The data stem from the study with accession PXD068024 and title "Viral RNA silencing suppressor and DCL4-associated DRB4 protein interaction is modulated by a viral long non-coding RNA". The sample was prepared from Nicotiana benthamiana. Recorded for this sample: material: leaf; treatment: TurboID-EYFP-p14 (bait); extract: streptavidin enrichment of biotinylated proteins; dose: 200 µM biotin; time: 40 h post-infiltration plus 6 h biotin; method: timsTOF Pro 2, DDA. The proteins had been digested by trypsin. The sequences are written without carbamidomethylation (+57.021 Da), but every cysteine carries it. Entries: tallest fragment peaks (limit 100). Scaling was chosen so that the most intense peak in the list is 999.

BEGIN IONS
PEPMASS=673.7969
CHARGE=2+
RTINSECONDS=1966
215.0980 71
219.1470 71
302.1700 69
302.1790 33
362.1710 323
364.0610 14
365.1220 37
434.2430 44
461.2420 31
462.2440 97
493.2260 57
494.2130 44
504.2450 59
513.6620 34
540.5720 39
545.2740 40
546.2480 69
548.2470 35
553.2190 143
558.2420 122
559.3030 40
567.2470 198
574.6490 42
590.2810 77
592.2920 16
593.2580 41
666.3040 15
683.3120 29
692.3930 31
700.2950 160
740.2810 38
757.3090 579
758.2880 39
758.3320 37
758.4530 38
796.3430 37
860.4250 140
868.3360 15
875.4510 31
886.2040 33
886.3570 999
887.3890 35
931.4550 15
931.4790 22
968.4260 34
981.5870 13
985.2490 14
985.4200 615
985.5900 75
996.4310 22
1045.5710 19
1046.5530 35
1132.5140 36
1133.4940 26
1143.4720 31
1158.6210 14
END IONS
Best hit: DVFVEGFCMSR
ID confidence: almost certain, 99%
Bonds covered: 6 of 10 | Observed mass: 1345.579 Da
Peaks accounted for: y4+ = 553.22, y5+ +F = 700.30, y6+ +G = 757.31, y7+ +E = 886.36, y8+ +V = 985.42, y9+ +F = 1132.51, b3+ +DVF = 362.17, b4+ +V = 461.24, b5+ +E = 590.28, y6-NH3+ = 740.28, y7-H2O+ = 868.34, y9-NH3++ = 558.24